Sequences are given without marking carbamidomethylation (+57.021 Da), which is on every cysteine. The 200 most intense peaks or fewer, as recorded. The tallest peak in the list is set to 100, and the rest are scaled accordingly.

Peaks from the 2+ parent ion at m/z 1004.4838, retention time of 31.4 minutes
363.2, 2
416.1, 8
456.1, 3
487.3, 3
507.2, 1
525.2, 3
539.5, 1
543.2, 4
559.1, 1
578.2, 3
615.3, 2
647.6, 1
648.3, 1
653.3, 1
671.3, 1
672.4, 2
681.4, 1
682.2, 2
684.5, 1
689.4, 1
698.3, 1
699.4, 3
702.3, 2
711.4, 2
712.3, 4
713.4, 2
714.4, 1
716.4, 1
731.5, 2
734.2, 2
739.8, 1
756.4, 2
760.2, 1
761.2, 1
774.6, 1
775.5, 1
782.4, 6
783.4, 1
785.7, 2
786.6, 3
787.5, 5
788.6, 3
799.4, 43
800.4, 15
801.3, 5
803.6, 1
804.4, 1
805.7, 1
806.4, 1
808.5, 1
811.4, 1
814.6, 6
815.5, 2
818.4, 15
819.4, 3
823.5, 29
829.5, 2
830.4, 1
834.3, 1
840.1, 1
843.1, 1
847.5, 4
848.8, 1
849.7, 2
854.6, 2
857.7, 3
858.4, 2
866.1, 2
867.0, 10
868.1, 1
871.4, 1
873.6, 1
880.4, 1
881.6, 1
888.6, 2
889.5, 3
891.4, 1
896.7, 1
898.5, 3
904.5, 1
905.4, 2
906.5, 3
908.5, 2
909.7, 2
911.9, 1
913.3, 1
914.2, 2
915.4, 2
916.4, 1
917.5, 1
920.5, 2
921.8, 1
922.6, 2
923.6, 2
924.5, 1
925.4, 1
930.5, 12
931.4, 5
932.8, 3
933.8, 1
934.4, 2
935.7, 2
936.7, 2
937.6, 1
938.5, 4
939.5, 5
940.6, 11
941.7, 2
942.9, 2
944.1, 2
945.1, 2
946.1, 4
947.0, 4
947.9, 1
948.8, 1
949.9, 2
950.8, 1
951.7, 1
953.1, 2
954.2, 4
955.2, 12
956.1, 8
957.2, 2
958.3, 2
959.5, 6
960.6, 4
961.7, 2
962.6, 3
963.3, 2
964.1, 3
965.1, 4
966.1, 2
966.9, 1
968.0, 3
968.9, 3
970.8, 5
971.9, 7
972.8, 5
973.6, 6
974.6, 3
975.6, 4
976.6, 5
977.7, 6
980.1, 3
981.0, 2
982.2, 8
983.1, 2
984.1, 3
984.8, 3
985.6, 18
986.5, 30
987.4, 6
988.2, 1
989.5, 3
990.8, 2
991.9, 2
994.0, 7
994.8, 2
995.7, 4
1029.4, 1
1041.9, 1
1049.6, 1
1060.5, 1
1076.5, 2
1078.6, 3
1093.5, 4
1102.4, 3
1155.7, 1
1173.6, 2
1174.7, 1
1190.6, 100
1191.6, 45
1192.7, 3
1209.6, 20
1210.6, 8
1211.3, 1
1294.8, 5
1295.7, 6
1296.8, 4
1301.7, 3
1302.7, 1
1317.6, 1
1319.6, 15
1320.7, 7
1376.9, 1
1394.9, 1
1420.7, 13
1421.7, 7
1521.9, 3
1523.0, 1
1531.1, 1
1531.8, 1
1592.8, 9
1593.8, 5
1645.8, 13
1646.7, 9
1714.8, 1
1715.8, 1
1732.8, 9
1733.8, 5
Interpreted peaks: y4 = 416.1, y5 +A = 487.3, y8 +PSQ = 799.4, y9 +M = 930.5, y10 +Y = 1093.5, y11 +P = 1190.6, y12 +E = 1319.6, y13 +T = 1420.7, y15 +PQ = 1645.8, y15(2+) = 823.5, y16 +S = 1732.8, y16(2+) = 867.0, b7 = 818.4, b8 +P = 915.4, b9 +Y = 1078.6, b10 +M = 1209.6, b13 +PSQ = 1521.9, b14 +A = 1592.8, y8-NH3 = 782.4, y11-NH3 = 1173.6, b8-NH3 = 898.5, y8-NH3 iso1 = 783.4, b7 iso1 = 819.4, b8 iso1 = 916.4, y9 iso1 = 931.4, y11-NH3 iso1 = 1174.7, y11 iso1 = 1191.6, b10 iso1 = 1210.6, y12 iso1 = 1320.7, y13 iso1 = 1421.7, b13 iso1 = 1523.0, b14 iso1 = 1593.8, y15 iso1 = 1646.7, y16 iso1 = 1733.8
Putative peptide: FKSPQTEPYMPSQAPGSR (confident)
Mods: none
Precursor mass error: +0.5 ppm
Share of listed intensity explained: 48%
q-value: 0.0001
Order not shown by the fragments: F1-K2, P4-Q5, P11-Q13, P15-R18

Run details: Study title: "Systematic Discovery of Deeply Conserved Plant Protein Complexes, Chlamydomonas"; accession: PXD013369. Sample: Chlamydomonas reinhardtii. Conditions of this sample: run type: fraction series; material: whole cells; fraction: 50. The protein sample was treated with trypsin for digestion. The fragmentation method was CID. Expect fragment mass errors of up to 0.5 m/z.